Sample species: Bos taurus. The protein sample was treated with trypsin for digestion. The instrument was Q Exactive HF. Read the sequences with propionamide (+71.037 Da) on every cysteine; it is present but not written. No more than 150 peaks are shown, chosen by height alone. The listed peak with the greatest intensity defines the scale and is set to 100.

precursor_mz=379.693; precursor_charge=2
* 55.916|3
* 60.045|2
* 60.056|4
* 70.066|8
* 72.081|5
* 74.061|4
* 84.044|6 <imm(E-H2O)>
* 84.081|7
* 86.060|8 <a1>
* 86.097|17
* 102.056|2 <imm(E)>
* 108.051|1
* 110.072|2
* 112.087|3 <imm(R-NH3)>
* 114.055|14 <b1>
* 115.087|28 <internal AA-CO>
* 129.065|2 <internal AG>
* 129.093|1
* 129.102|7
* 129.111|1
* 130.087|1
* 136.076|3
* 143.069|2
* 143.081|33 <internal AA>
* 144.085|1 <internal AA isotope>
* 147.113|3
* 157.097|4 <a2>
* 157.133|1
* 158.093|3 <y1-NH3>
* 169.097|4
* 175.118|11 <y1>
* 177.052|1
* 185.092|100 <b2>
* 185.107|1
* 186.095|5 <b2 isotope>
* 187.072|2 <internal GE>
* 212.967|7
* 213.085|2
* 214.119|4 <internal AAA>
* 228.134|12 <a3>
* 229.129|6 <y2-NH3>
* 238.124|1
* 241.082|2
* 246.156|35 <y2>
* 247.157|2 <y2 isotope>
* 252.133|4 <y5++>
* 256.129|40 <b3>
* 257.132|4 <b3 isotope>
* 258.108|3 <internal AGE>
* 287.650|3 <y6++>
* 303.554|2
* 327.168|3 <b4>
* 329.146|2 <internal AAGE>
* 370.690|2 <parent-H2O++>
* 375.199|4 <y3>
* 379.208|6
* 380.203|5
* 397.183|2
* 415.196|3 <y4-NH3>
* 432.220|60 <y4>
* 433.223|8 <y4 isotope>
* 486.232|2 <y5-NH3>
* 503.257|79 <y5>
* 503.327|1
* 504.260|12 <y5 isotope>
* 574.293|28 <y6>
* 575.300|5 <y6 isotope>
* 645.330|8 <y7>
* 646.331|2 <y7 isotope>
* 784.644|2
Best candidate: [+42.0106]-AAAAGEAR
Match confidence: very strong, 99%
PTMs: acetylation on the N-terminus | Formula: C30H51N11O12 | Intensity explained: 84% | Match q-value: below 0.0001 | Taxon: Bos taurus | Measured neutral mass: 757.371 Da | Stretches of unproven order: none